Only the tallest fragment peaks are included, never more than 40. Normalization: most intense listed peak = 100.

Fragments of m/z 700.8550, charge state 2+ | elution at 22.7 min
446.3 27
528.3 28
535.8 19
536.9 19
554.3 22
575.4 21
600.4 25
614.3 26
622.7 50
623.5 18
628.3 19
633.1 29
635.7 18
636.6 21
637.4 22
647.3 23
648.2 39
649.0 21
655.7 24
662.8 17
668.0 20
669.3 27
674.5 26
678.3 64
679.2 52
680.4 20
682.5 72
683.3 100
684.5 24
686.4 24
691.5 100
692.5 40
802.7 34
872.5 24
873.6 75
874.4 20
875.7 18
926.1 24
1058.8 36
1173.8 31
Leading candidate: LNDNAAVQEAVQ[Deamidated]K
Probability correct: 95%
Molecular formula: C58H97N17O23
Mass error: +0.8 ppm
Explained intensity: 30%
Backbone bonds with an ion: 6 of 12
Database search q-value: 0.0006
From protein: Foldase protein PrsA (prsA, P24327)
Location: 245-257
Precursor neutral mass: 1399.695 Da
Order not shown by the fragments: L1-N2, N4-A5, V7-Q8, A10-K13
Identified fragments: 446.3 = y4, 528.3 = b5, 575.4 = y5, 686.4 = y6-NH3, 691.5 = parent-H2O²⁺, 802.7 = y7, 873.6 = y8, 874.4 = y8+i, 1058.8 = y10, 1173.8 = y11

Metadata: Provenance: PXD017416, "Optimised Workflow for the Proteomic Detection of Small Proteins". The sample analysed here came from Bacillus subtilis subsp. subtilis str. 168. Recorded for this sample: strain: 168 trp+; material: cells (intracellular proteins); extract: Lys-C digest; method: LTQ Orbitrap Elite, CID. Fragmentation mode: CID. Fragments were measured at unit resolution, so match them within 0.5 m/z.